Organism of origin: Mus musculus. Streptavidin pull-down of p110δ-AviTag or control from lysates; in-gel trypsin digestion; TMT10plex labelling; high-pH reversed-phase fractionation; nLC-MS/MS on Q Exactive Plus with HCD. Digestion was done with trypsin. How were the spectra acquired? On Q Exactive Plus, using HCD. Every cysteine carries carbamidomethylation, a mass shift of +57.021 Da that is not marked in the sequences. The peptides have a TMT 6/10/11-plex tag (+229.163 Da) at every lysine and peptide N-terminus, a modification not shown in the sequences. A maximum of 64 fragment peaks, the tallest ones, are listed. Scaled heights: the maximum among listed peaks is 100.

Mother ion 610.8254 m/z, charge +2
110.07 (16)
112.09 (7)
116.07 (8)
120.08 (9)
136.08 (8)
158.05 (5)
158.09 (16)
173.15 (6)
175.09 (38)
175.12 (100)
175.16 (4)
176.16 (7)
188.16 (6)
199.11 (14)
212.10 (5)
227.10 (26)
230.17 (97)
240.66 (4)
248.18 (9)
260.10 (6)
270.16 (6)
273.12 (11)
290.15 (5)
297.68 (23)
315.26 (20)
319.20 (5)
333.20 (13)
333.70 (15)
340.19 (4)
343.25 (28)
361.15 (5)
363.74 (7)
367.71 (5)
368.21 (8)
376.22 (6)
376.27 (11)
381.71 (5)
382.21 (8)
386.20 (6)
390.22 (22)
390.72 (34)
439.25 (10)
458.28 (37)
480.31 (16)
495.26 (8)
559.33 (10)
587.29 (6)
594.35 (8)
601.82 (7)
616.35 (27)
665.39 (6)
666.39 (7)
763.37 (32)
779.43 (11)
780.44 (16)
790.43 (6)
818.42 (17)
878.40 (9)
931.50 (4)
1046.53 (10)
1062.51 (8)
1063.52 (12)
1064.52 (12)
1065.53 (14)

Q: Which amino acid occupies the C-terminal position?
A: Arginine (R).

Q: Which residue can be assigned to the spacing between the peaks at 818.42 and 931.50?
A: The interval measures 113.08 and matches leucine or isoleucine (L/I), residue mass 113.08.

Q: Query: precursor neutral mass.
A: Subtract 1.00728 from the m/z and multiply the result by 2: 1219.636 Da.

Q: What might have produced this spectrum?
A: LDNVM(ox)LDR - 0.99

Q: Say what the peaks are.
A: 112.09 [imm(R-NH3)]; 158.09 [y1-NH3]; 175.12 [y1]; 230.17 [intact tag]; 273.12 [y2-NH3]; 290.15 [y2]; 315.26 [a1]; 343.25 [b1]; 361.15 [int(NVM(ox))]; 386.20 [y3-NH3]; 458.28 [b2]; 601.82 [precursor-H2O++]; 763.37 [y6]; 790.43 [a5]; 818.42 [b5]; 878.40 [y7]; 931.50 [b6]; 1046.53 [b7]

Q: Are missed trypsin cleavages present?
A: No, none.

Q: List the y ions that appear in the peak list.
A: y1, y2, y6 and y7.

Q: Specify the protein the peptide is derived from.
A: Protein kinase C delta type (Prkcd, P28867), residues 474 to 481.

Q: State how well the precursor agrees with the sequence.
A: Theoretical m/z = 610.8290, thus error = -5.8 ppm.